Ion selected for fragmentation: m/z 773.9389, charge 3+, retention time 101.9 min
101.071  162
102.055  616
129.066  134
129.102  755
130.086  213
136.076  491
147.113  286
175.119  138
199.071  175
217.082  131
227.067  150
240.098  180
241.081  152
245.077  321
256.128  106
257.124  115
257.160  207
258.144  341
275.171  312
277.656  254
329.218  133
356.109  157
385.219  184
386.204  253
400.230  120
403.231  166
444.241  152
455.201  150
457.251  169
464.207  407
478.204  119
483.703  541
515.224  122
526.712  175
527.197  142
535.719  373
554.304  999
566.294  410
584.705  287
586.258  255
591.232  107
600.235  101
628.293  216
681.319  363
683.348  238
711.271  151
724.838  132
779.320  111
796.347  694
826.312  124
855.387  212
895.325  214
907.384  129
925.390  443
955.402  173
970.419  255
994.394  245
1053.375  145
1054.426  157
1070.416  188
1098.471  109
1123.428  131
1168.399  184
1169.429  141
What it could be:
1) KSLDS(+79.97)DES(+79.97)EDEEDDYQQK: 0.98
Monoisotopic mass: 2318.7989 Da
Intensity explained: 49%
Backbone bonds with an ion: 10 of 17
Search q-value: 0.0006
Protein match: 28 kDa heat- and acid-stable phosphoprotein (PDAP1, Q13442)
Location: 56-73
Protein's organism: Homo sapiens
Precursor neutral mass: 2318.795 Da
Stretches of unproven order: K1-L3, S5-D10
Matched peaks: 101.071 = Imm-Q; 102.055 = Imm-E; 129.102 = y1-H2O; 130.086 = y1-NH3; 136.076 = Imm-Y; 147.113 = y1; 257.160 = y2-H2O; 258.144 = y2-NH3; 275.171 = y2; 329.218 = b3; 385.219 = y3-H2O; 386.204 = y3-NH3; 403.231 = y3; 444.241 = b4; 527.197 = b9-H3PO4(2+); 566.294 = y4; 584.705 = b10-H3PO4(2+); 628.293 = b6-H3PO4; 681.319 = y5; 779.320 = y6-NH3; 796.347 = y6; 907.384 = y7-H2O; 925.390 = y7; 1053.375 = b9-H3PO4; 1054.426 = y8; 1168.399 = b10-H3PO4

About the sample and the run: Sample from Homo sapiens. Experimental condition: health: multiple myeloma; strain: AMO-1; extract: phosphopeptide enrichment (Fe3+-IMAC). Protein digestion was performed with trypsin. The instrument was Q Exactive Plus, and the fragmentation method was HCD.